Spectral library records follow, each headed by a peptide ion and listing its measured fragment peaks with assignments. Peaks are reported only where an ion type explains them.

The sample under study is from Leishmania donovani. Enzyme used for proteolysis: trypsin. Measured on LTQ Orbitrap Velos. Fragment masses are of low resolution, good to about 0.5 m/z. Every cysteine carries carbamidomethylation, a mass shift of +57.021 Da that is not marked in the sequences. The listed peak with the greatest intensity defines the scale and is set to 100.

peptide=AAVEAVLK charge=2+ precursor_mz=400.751
BEGIN PEAKS
115.1:5 "a(2)"
130.1:4 "y(1)-NH3"
143.1:30 "b(2)"
147.0:6 "y(1)"
214.2:2 "a(3)"
242.2:9 "b(3)"
260.1:5 "y(2)"
359.3:5 "y(3)"
430.4:12 "y(4)"
442.3:2 "b(5)"
559.4:38 "y(5)"
654.4:7 "b(7)"
658.4:100 "y(6)"
729.5:5 "y(7)"
END PEAKS
ID confidence: 0.99

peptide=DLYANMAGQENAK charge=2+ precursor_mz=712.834
BEGIN PEAKS
332.2:20 "y(3)"
392.2:9 "b(3)"
443.3:7 "y(4)-H2O"
461.3:8 "y(4)"
463.3:7 "b(4)"
549.3:16 "a(5)"
571.3:5 "y(5)-H2O"
577.3:5 "b(5)"
589.2:9 "y(5)"
646.3:100 "y(6)"
717.4:45 "y(7)"
762.4:27 "b(7)-NH3"
779.4:6 "b(7)"
848.4:18 "y(8)"
944.5:8 "y(9)-H2O"
962.6:19 "y(9)"
1033.4:12 "y(10)"
END PEAKS
ID confidence: 0.99

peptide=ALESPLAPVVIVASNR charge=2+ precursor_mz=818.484
BEGIN PEAKS
401.2:6 "b(4)"
447.3:6 "y(4)"
480.3:6 "b(5)-H2O"
498.4:2 "b(5)"
546.3:11 "y(5)"
593.3:7 "b(6)-H2O"
611.4:8 "b(6)"
659.4:9 "y(6)"
664.4:17 "b(7)-H2O"
682.4:28 "b(7)"
683.4:2 "b(7) iso1"
758.5:5 "y(7)"
761.4:2 "b(8)-H2O"
878.6:2 "b(9)"
954.6:100 "y(9)"
955.6:17 "y(9) iso1"
977.5:7 "b(10)"
1025.6:29 "y(10)"
1026.7:3 "y(10) iso1"
1138.8:3 "y(11)"
1171.7:3 "b(12)-H2O"
1189.8:7 "b(12)"
1235.7:44 "y(12)"
1236.8:9 "y(12) iso1"
1260.8:4 "b(13)"
1322.8:8 "y(13)"
END PEAKS
ID confidence: 0.99

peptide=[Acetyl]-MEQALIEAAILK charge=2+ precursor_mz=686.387
BEGIN PEAKS
260.1:10 "y(2)"
355.3:12 "y(3)-H2O"
373.3:19 "y(3)"
431.1:13 "b(3)"
444.4:23 "y(4)"
484.2:7 "b(4)-H2O"
502.3:88 "b(4)"
515.5:25 "y(5)"
587.4:8 "a(5)"
599.9:7 "y(11)^2+"
615.3:100 "b(5)"
644.4:50 "y(6)"
728.4:21 "b(6)"
757.6:80 "y(7)"
852.6:9 "y(8)-H2O"
857.5:16 "b(7)"
870.6:51 "y(8)"
928.4:14 "b(8)"
941.5:8 "y(9)"
999.6:40 "b(9)"
1112.6:17 "b(10)"
END PEAKS
ID confidence: 0.99